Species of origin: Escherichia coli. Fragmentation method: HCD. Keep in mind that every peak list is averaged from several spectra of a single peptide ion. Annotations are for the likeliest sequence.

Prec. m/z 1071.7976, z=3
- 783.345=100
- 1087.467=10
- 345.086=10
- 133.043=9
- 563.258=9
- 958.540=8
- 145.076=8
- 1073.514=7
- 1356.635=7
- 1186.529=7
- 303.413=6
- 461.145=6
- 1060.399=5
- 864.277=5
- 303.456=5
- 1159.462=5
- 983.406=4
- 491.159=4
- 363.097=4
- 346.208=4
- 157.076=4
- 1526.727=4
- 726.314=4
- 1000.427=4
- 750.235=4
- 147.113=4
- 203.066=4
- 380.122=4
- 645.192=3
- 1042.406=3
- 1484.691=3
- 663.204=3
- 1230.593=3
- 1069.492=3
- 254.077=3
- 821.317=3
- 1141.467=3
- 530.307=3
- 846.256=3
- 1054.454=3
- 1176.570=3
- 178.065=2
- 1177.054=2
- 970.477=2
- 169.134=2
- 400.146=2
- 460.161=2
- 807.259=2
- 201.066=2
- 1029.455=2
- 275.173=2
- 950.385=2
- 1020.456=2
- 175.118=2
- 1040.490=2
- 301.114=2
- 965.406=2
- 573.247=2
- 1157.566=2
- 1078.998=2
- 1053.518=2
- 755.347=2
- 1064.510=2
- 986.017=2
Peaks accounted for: y5 = 563.258 | y7 +YG = 783.345 | b2 +DS = 203.066 | b3 +C[Carbamidomethyl] = 363.097 | b4 +Q = 491.159 | b6 +GD = 663.204 | b7 +S = 750.235 | b8 +G = 807.259 | b9 +G = 864.277 | b11 +PV = 1060.399 | b3-H2O = 345.086 | b6-H2O = 645.192 | int. QGD = 301.114 | int. C[Carbamidomethyl]NGQ = 460.161 | int. C[Carbamidomethyl]QGD = 461.145 | imm(C(cam)) = 133.043
Matches:
1. DSC[Carbamidomethyl]QGDSGGPVAC[Carbamidomethyl]NGQLQGIVSWGYGC[Carbamidomethyl]AQKG	probable, 90%
PTMs: carbamidomethylation on C3, carbamidomethylation on C13 and carbamidomethylation on C27
Elemental formula: C131H201N41O48S3
Theoretical neutral mass: 3212.3710 Da
Matched intensity: 51%
Bond coverage: 10 of 30
Order not fixed by the main ion series: D1-S2, G5-D6, P10-V11, A12-G24, Y25-G26, C27-G31